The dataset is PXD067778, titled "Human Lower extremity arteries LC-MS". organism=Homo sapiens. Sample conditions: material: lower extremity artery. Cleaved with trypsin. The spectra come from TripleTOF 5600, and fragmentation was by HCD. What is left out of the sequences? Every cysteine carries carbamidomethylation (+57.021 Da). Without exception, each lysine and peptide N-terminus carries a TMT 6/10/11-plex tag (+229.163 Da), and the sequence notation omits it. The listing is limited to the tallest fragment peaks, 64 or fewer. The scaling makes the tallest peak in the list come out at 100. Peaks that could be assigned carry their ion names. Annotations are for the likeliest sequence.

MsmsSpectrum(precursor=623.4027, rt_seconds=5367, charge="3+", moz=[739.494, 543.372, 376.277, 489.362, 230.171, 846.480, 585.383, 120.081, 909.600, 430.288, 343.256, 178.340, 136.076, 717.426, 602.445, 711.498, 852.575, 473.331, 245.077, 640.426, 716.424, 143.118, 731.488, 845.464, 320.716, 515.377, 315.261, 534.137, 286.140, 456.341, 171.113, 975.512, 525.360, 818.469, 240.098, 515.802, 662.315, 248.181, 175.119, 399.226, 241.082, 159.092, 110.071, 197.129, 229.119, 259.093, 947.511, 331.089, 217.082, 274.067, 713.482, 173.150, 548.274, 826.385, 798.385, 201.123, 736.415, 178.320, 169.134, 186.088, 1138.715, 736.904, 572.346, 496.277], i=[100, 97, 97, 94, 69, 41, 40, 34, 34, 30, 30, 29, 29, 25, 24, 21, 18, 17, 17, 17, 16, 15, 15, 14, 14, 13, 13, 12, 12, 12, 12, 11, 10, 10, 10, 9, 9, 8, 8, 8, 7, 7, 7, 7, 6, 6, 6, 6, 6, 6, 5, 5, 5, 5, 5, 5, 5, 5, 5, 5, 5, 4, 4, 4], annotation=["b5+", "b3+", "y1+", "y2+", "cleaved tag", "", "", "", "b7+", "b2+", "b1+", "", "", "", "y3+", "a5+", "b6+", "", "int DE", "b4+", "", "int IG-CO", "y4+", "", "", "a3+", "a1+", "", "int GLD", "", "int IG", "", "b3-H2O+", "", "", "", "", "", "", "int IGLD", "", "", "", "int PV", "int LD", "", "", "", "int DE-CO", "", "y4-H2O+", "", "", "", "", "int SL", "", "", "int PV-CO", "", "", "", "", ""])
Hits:
- ISLPVIGLDEILK: 99%
Molecular formula: C82[13C]8H156N16[15N]2O23 | Calculated mass: 1867.1800 Da | Intensity explained: 64% | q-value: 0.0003 | From protein: Sarcoplasmic/endoplasmic reticulum calcium ATPase 1 (ATP2A1, O14983) | Protein positions: 973-985 | Species: Homo sapiens